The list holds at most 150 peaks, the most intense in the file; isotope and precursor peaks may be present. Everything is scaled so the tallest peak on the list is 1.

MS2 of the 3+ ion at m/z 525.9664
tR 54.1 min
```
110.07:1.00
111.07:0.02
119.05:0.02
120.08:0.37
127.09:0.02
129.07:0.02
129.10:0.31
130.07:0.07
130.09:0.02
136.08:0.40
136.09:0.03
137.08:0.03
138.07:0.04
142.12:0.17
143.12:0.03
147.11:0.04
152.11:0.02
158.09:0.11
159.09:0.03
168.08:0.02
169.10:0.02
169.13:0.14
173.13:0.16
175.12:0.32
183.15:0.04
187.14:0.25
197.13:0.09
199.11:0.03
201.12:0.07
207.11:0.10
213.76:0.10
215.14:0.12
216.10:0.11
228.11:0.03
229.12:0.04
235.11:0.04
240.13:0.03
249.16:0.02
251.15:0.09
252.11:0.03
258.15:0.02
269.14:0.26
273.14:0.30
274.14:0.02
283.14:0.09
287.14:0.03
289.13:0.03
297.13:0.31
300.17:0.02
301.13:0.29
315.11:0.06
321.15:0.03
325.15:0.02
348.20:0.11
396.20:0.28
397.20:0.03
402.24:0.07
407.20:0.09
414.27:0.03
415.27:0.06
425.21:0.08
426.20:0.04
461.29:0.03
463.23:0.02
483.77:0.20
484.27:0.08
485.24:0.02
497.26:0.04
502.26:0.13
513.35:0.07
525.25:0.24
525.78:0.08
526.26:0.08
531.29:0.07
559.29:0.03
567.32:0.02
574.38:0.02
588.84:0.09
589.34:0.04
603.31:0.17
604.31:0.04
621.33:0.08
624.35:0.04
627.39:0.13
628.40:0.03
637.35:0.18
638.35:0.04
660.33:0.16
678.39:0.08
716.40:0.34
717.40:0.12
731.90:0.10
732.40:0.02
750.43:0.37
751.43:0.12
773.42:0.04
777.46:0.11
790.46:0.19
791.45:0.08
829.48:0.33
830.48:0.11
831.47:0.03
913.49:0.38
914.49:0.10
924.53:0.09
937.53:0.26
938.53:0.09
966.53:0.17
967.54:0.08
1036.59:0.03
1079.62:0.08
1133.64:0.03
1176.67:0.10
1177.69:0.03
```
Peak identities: y1+ 175.12, y4+ 502.26, y5+ 603.31, y6+ 716.40, y7+ 829.48, y8+ 966.53, y8++ 483.77, y9+ 1079.62, y10+ 1176.67, y10++ 588.84, y11++ 624.35, y13++ 731.90, b2+ 215.14, y1-NH3+ 158.09, y2-NH3+ 287.14, y4-NH3+ 485.24, b2-H2O+ 197.13, a2+ 187.14, int NAP 283.14, int PLH 348.20, int PLHL 461.29, immonium H 110.07, immonium H isotope 111.07, y8++ isotope 484.27, y10++ isotope 589.34, y5+ isotope 604.31, y6+ isotope 717.40, y13++ isotope 732.40, y7+ isotope 830.48, y8+ isotope 967.54
Likeliest peptide: ITNAPLHLITPTER, very high
Chemical formula: C70H118N20O21
Calculated mass: 1574.8780 Da
Error: -0.4 ppm
Backbone bonds with an ion: 11 of 13

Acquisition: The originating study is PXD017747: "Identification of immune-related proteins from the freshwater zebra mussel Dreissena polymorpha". The biological material was derived from Dreissena polymorpha. The sample was digested using trypsin. Measurements were performed with Q Exactive HF as the instrument.